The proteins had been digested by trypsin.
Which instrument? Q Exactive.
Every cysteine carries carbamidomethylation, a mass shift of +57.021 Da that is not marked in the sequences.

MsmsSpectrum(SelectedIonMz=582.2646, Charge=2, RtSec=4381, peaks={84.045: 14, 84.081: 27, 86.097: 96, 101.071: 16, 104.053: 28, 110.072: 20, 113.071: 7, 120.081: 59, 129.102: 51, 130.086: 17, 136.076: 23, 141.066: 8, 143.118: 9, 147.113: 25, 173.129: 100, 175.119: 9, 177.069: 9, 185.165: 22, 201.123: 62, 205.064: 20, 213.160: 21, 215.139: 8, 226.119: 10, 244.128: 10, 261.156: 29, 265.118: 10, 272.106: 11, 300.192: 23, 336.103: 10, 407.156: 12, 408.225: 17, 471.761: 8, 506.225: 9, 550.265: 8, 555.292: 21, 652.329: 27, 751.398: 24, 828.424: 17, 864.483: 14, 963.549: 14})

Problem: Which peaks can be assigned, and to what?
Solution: 147.11 -> y1 +K | 261.16 -> y2 +N | 408.23 -> y3 +F | 555.29 -> y4 +F | 828.42 -> y7 +SSV | 205.06 -> b2 +M(+15.99)G | 336.10 -> b3 +M | 129.10 -> y1-H2O | 130.09 -> y1-NH3 | 244.13 -> y2-NH3 | 141.07 -> b2-CH4SO | 272.11 -> b3-CH4SO | 177.07 -> a2 | 550.27 -> precursor-CH4SO++ | 84.08 -> imm(K-NH3) | 104.05 -> imm(M) | 120.08 -> imm(F)

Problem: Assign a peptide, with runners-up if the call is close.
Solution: M(+15.99)GMSSVFFNK
Certainty: fairly confident
Likely co-fragmented peptide: TVVLVGYDAVK/2 at m/z 582.34, with 201.12 -> b2 | 300.19 -> b3 | 652.33 -> y6 | 751.40 -> y7 | 864.48 -> y8 | 963.55 -> y9